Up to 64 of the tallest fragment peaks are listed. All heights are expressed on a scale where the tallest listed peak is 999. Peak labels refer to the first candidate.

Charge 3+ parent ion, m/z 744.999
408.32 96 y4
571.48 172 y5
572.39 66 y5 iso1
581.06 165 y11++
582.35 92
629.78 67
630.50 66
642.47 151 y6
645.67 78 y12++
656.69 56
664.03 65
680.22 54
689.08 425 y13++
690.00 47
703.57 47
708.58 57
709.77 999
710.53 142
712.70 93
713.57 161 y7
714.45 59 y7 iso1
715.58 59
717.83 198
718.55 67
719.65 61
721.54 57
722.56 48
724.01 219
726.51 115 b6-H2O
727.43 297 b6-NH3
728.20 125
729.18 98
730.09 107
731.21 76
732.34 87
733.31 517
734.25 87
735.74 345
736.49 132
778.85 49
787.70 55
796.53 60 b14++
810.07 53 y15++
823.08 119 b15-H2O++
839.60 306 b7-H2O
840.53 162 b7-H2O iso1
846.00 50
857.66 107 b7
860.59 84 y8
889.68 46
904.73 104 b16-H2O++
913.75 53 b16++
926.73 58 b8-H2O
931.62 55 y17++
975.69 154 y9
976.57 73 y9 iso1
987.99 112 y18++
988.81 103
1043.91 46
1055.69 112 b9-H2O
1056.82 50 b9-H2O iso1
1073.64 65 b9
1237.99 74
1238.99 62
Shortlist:
  EELDKEISEGQDM(+15.99)AAYSSSK (99%)
Chemical formula: C91H145N23O40S; Organism: Selaginella moellendorffii; Order taken from the database: D4-K5, E6-I7, G10-Q11, S17-K20

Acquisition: Material from Selaginella moellendorffii was analysed. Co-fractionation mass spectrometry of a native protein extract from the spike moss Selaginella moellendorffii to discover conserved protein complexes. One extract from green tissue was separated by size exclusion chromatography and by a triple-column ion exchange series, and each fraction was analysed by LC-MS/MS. Sample conditions: run type: fraction series; material: green tissue; extract: native protein extract, size exclusion chromatography; fraction: SEC fraction 23. Digestion protease: trypsin. Instrument = Orbitrap Fusion Lumos. The fragment scans are low resolution (about ±0.5 m/z).